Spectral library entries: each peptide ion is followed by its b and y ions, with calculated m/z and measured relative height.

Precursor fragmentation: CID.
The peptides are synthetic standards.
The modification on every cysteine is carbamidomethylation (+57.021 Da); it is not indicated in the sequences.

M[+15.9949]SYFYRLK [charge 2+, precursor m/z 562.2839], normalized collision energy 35
235.075 303 b2
260.197 62 y2
290.184 1 y4++
363.719 26 y5++
398.138 411 b3
416.298 233 y3
432.689 95 b6++
445.250 260 y6++
488.766 120 y7++
489.231 120 b7++
545.206 117 b4
579.361 519 y4
708.270 121 b5
726.430 999 y5
864.371 150 b6
889.493 615 y6
976.525 138 y7
977.455 300 b7

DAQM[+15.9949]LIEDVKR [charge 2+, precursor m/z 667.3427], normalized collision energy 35
187.071 1 b2
303.214 105 y2
315.130 111 b3
380.222 26 y6++
402.282 368 y3
436.764 26 y7++
462.165 284 b4
510.281 155 y8++
517.309 430 y4
574.311 229 y9++
575.249 378 b5
580.287 16 b10++
609.829 999 y10++
646.352 973 y5
688.333 240 b6
759.436 912 y6
817.376 113 b7
872.520 607 y7
932.403 110 b8
1019.555 365 y8
1031.471 132 b9
1147.614 15 y9
1159.566 13 b10

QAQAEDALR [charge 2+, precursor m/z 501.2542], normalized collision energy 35
175.119 152 y1
200.103 92 b2
237.637 1 y4++
288.203 161 y2
328.162 78 b3
359.240 272 y3
399.199 36 b4
401.706 186 y7++
437.225 30 y8++
474.267 999 y4
528.241 24 b5
603.310 701 y5
643.268 33 b6
674.347 719 y6
714.305 11 b7
802.405 264 y7
827.389 28 b8
873.442 23 y8

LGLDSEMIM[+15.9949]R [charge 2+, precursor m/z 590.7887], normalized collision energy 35
171.113 23 b2
175.119 50 y1
284.197 118 b3
322.154 257 y2
348.164 8 y5++
391.680 22 y6++
399.224 442 b4
435.238 396 y3
449.194 25 y7++
486.256 91 b5
505.736 480 y8++
534.247 190 y9++
566.279 604 y4
615.298 112 b6
695.321 425 y5
746.339 151 b7
782.354 983 y6
859.423 134 b8
897.380 999 y7
1006.458 114 b9
1010.465 145 y8
1067.486 217 y9